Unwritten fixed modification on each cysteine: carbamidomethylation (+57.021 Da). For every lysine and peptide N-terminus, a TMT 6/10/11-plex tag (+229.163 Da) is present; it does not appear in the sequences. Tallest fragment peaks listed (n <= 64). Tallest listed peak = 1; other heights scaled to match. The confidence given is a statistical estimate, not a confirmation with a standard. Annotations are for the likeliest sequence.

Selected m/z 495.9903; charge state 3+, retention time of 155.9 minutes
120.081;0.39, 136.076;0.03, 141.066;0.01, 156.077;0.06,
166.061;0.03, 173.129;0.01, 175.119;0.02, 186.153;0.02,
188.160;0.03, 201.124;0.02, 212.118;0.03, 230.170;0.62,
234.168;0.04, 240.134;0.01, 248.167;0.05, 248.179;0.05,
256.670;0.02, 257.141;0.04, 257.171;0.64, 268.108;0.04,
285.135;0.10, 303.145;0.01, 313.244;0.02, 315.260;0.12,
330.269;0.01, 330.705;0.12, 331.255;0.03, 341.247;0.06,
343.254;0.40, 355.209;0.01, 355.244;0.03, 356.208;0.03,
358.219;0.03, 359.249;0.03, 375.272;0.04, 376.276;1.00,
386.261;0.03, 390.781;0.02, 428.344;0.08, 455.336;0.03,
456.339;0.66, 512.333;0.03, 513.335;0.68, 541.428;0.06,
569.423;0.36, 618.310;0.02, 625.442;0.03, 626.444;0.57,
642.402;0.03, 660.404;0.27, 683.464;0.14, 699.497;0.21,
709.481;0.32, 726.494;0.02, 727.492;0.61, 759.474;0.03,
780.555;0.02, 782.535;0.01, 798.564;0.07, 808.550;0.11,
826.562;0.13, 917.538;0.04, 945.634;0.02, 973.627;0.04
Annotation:
y1 +K: 376.276
y2 +H: 513.335
y2²⁺: 257.171
y3 +F: 660.404
y3²⁺: 330.705
y4 +V: 759.474
y6 +GT: 917.538
b1 +L: 343.254
b2 +L: 456.339
b3 +I: 569.423
b4 +G: 626.444
b5 +T: 727.492
b6 +V: 826.562
b7 +F: 973.627
y1-NH3: 359.249
b5-H2O: 709.481
b6-H2O: 808.550
a1: 315.260
a2: 428.344
a3: 541.428
a5: 699.497
a6: 798.564
a7: 945.634
TV-CO internal: 173.129
TV internal: 201.124
FH-CO internal: 257.141
FH internal: 285.135
imm. F: 120.081
tag ion: 230.170
Sequences that fit:
#1 LLIGTVFHK	50%
#2 ILIGTVFHK	50%
Leucine and isoleucine cannot be told apart here.
Neutral mass: 1484.949 Da

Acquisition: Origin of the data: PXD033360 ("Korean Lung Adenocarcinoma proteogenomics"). In terms of species, the sample is from Homo sapiens. Sample details: material: lung tissue; clinical group: never-smoker lung adenocarcinoma without EGFR or ALK alteration; extract: tryptic peptides, high-pH reversed-phase fraction, global proteome; fraction: 16. The protease used was trypsin. Setup: Q Exactive, HCD.